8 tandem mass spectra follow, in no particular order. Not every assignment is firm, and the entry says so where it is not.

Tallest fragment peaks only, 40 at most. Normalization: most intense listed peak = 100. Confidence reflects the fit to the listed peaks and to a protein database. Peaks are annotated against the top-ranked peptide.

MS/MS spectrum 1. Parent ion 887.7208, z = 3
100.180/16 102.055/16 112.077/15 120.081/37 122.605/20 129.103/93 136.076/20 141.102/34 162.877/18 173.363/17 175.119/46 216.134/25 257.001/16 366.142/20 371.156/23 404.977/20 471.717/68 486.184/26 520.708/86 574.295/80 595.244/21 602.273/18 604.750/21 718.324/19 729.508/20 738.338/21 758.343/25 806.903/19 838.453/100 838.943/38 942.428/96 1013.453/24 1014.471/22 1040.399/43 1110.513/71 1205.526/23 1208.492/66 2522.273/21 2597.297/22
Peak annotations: no ion series assigned
Suggested sequence: no reliable match
Measured neutral mass: 2660.141 Da

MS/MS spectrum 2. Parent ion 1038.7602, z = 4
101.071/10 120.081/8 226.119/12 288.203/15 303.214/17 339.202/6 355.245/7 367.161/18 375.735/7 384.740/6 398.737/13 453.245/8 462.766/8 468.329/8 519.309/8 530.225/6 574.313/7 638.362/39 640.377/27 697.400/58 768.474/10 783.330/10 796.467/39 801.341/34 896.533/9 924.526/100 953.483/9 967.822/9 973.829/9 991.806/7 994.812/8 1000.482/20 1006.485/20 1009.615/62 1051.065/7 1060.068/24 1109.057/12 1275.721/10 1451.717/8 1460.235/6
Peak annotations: no ion series assigned
Suggested sequence: no confident match
Measured neutral mass: 4151.012 Da

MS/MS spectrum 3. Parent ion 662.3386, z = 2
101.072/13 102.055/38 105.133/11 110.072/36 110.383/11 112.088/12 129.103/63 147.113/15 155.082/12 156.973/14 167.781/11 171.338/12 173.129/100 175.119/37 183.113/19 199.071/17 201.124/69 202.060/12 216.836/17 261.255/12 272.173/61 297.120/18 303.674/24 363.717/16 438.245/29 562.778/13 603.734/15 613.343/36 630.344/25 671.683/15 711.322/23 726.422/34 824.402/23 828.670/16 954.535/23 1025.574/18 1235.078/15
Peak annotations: no ion series assigned
Suggested sequence: unassigned
Measured neutral mass: 1322.663 Da

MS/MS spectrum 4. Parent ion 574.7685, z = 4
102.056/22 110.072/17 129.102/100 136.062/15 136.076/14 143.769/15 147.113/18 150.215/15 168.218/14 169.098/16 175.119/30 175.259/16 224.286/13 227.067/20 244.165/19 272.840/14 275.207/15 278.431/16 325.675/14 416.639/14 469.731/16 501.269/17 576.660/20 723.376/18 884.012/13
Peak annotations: no ion series assigned
Suggested sequence: unidentified
Measured neutral mass: 2295.045 Da

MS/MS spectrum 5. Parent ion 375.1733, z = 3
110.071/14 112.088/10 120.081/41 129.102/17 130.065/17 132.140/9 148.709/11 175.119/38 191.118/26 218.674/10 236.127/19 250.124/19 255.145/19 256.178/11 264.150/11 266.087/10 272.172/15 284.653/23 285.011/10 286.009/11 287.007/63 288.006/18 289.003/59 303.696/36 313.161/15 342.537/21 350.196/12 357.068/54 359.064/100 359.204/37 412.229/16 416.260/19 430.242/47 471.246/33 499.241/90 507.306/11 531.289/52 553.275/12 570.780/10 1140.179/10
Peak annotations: 175.12: y1+ +R, 272.17: y2+ +P, 359.20: y3+ +S, 430.24: y4+ +A, 264.15: y5++ +P, 255.15: y2-NH3+, 412.23: y4-H2O+, 313.16: b3-H3PO4+, 499.24: b4-H3PO4+, 250.12: b4-H3PO4++, 112.09: immonium R-NH3
Suggested sequence: S[Phospho]RSWPASPR (low, 55%); alternatively SRS[Phospho]WPASPR (low, 45%)
Same sequence; the site is what is uncertain.
Protein: Prostate tumor-overexpressed gene 1 protein (PTOV1, Q86YD1)
Protein's organism: Homo sapiens
Measured neutral mass: 1122.498 Da

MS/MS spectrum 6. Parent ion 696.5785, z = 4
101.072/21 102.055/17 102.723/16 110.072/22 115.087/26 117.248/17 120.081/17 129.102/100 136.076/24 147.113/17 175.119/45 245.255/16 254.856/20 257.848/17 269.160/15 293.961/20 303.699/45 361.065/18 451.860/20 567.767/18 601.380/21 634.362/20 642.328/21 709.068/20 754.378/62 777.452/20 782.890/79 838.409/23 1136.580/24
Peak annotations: no ion series assigned
Suggested sequence: no peptide assigned
Measured neutral mass: 2782.285 Da

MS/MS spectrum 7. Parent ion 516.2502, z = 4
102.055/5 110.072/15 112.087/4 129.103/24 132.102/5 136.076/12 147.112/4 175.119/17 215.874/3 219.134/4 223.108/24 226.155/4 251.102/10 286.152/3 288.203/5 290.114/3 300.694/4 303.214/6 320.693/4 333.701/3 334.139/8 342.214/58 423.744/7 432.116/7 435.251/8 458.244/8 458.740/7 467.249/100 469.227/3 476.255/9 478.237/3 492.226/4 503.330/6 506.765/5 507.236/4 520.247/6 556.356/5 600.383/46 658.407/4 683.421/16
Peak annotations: no ion series assigned
Suggested sequence: no peptide assigned
Measured neutral mass: 2060.972 Da

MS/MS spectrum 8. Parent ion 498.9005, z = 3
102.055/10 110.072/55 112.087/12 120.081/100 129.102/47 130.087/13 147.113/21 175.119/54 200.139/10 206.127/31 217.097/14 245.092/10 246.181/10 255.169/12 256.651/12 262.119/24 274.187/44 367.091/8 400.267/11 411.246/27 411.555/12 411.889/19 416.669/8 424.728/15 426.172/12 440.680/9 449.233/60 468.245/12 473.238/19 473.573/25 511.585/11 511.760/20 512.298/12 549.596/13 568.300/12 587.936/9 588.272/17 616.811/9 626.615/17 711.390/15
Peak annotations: 175.12: y1+ +R, 400.27: y3+ +PK, 262.12: b2+ +FN, 711.39: y6-H3PO4+, 424.73: y7-H3PO4++, 468.25: y8-H3PO4++, 511.76: y9-H3PO4++, 568.30: y10-H3PO4++, 245.09: b2-NH3+, 426.17: int SSHN, 110.07: immonium H, 112.09: immonium R-NH3, 120.08: immonium F
Suggested sequence: FNISSHNQS[Phospho]PKR (very high, 99%)
Modified residues: phosphorylation on S9
Monoisotopic mass: 1493.6776 Da
Intensity explained: 41%
Protein: Anaphase-promoting complex subunit 1 (ANAPC1, Q9H1A4)
Protein's organism: Homo sapiens
Measured neutral mass: 1493.680 Da

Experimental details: Species: Homo sapiens. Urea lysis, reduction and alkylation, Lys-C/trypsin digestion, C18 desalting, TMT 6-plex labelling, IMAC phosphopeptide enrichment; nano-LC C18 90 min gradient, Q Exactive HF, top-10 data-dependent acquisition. The mass spectrometer was Q Exactive HF.